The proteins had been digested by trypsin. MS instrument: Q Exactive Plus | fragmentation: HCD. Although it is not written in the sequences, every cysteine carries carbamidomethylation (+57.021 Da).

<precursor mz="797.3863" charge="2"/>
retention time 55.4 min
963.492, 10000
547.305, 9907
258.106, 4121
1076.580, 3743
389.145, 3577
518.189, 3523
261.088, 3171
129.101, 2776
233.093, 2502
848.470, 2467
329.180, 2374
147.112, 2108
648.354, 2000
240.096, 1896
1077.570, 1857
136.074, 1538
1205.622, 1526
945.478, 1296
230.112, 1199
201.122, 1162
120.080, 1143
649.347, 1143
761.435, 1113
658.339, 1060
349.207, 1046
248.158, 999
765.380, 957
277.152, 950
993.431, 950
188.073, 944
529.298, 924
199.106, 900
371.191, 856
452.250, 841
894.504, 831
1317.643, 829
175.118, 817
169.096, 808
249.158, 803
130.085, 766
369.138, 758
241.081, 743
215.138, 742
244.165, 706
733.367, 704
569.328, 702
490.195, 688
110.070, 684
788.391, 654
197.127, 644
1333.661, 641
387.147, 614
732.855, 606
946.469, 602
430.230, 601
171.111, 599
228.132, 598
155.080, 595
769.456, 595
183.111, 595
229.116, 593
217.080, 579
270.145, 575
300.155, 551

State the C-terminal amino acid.
Lysine (K).

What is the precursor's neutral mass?
It is 1592.758 Da, since (m/z − 1.00728) × 2 gives that value.

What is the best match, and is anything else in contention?
MEQQ(deam)IDSLTPTTTK
Match confidence: secure
Competing matches: none

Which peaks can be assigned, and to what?
129.10 [y1-18], 130.09 [y1-17], 147.11 [y1], 171.11 [internal-TP-28], 183.11 [internal-SL-18], 197.13 [internal-LT-18], 199.11 [internal-TP], 201.12 [internal-SL], 215.14 [internal-LT], 229.12 [internal-ID], 230.11 [internal-EQ-28], 233.09 [a2], 240.10 [internal-EQ-18], 248.16 [y2], 258.11 [internal-EQ], 261.09 [b2], 300.16 [internal-TPT], 349.21 [y3], 369.14 [internal-EQQ(deam)-18], 371.19 [internal-QQ(deam)I], 387.15 [internal-EQQ(deam)], 389.15 [b3], 490.20 [a4], 518.19 [b4], 529.30 [y5-18], 547.31 [y5], 648.35 [y6], 658.34 [y12-18^2+], 761.44 [y7], 848.47 [y8], 945.48 [y9-18], 946.47 [y9-17], 963.49 [y9], 1076.58 [y10], 1205.62 [y11], 1333.66 [y12]